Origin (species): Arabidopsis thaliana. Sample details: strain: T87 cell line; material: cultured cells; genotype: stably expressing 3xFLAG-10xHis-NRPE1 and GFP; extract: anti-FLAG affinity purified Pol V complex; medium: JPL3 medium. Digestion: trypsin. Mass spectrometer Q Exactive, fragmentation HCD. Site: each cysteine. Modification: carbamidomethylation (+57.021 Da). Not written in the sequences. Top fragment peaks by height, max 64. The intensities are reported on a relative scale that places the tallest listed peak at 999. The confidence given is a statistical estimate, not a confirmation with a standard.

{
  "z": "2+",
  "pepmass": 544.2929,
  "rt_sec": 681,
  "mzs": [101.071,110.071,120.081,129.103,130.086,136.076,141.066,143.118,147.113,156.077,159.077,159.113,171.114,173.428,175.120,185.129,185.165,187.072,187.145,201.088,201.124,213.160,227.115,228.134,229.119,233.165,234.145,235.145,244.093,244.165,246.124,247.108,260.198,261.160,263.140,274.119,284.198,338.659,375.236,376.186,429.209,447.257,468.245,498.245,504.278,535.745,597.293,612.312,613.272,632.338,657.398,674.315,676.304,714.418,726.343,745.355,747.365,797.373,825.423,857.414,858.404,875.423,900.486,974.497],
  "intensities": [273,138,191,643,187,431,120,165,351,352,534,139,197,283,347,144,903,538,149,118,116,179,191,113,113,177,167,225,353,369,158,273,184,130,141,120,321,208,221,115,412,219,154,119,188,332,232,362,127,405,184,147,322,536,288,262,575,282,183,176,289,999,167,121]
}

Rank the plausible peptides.
LVQDQESLR
Assignment confidence: very high

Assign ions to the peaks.
175.120 y1 +R; 375.236 y3 +SL; 504.278 y4 +E; 632.338 y5 +Q; 747.365 y6 +D; 875.423 y7 +Q; 974.497 y8 +V; 213.160 b2 +LV; 857.414 y7-H2O; 858.404 y7-NH3; 429.209 y7-H2O²⁺; 185.165 a2; 101.071 Q immonium

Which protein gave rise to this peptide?
V-type proton ATPase subunit C (VHA-C, Q9SDS7), residues 267 to 275; it is shared, with other genes numbering 1.

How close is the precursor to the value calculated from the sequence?
Calculated m/z: 544.2907; error: +4.0 ppm.